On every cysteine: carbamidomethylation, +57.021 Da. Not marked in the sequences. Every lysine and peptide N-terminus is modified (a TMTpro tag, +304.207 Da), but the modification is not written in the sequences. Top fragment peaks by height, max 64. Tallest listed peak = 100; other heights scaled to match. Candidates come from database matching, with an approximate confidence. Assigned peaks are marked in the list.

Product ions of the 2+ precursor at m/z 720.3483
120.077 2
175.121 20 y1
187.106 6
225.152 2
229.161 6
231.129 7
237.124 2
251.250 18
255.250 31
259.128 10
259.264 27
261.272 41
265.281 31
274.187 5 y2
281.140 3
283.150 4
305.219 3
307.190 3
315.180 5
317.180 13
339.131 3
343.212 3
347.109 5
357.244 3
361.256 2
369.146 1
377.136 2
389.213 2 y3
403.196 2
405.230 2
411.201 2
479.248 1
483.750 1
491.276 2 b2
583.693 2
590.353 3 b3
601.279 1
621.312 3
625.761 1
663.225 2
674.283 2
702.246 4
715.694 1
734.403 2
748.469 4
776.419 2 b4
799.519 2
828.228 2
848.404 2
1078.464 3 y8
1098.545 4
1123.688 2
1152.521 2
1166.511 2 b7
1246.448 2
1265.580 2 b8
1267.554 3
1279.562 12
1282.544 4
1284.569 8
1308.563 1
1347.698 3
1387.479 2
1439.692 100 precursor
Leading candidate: GEVWCDDVR (confidence 0.90)
Formula: C55[13C]7H95N15[15N]2O20S
Calculated mass: 1438.6836 Da
Precursor mass error: -1.0 ppm
Protein match: Mitochondrial intermediate peptidase (Mipep, G3H8R2)
Residues: 415-423
Protein's organism: Cricetulus griseus
Precursor neutral mass: 1438.682 Da

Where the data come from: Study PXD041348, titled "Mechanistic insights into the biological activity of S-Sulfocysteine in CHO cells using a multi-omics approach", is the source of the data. The sample was obtained from Cricetulus griseus. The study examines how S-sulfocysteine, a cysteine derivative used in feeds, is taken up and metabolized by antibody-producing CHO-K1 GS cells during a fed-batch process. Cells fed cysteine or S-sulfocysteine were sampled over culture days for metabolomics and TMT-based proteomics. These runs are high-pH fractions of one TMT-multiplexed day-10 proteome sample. Conditions of this sample: run type: fraction series; strain: CHO-K1 GS; material: cells; extract: tryptic peptides, high pH reversed-phase fraction; fraction: fraction 1. The peptides come from proteins digested with trypsin. Which instrument? timsTOF Pro.